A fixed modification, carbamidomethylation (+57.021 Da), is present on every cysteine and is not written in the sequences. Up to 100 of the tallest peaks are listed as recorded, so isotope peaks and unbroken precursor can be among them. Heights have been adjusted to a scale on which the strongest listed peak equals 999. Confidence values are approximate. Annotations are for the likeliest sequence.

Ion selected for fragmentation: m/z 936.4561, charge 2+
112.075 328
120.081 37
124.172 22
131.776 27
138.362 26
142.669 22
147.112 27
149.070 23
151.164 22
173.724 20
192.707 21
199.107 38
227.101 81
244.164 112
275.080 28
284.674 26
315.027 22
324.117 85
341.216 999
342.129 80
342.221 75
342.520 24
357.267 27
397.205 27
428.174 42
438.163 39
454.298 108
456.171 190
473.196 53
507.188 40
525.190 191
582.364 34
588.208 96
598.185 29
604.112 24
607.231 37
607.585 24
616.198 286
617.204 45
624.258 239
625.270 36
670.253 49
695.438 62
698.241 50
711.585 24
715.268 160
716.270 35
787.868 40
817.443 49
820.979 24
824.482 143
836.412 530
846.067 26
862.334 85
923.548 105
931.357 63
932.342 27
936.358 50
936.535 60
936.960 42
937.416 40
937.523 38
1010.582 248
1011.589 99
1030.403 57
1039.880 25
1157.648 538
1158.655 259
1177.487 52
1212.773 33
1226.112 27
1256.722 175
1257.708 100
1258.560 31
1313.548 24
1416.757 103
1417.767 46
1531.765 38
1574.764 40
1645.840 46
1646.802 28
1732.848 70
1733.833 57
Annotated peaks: [(147.11, "y1+ +K"), (244.16, "y2+ +P"), (341.22, "y3+ +P"), (454.30, "y4+ +L"), (582.36, "y5+ +Q"), (695.44, "y6+ +L"), (824.48, "y7+ +E"), (923.55, "y8+ +V"), (1010.58, "y9+ +S"), (1157.65, "y10+ +F"), (1256.72, "y11+ +V"), (1416.76, "y12+ +C"), (1645.84, "y14+ +DN"), (1732.85, "y15+ +S"), (227.10, "b2+ +(ac)-PS"), (342.13, "b3+ +D"), (456.17, "b4+ +N"), (616.20, "b5+ +C"), (715.27, "b6+ +V"), (862.33, "b7+ +F"), (1177.49, "b10+ +SVE"), (324.12, "b3-H2O+"), (438.16, "b4-H2O+"), (598.19, "b5-H2O+"), (698.24, "b6-NH3+"), (931.36, "b8-H2O+"), (932.34, "b8-NH3+"), (112.08, "a1+"), (199.11, "a2+"), (428.17, "a4+"), (588.21, "a5+"), (275.08, "int NC"), (120.08, "immonium F"), (342.22, "y3+ 13C"), (617.20, "b5+ 13C"), (716.27, "b6+ 13C"), (1011.59, "y9+ 13C"), (1158.66, "y10+ 13C"), (1417.77, "y12+ 13C")]
Possible identities: {"(ac)-PSDNCVFSVELQLPPK": "90%"}
Calculated mass: 1870.9135 Da
Intensity explained: 68%
Backbone bonds with an ion: 15 of 15
Protein: Amine oxidase [copper-containing] 3 (AOC3, Q16853)
Species: Homo sapiens
Observed mass: 1870.898 Da

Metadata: Derived from Homo sapiens. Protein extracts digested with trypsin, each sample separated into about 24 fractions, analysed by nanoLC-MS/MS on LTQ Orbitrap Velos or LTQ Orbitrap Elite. Cleavage enzyme: trypsin. These are HCD spectra.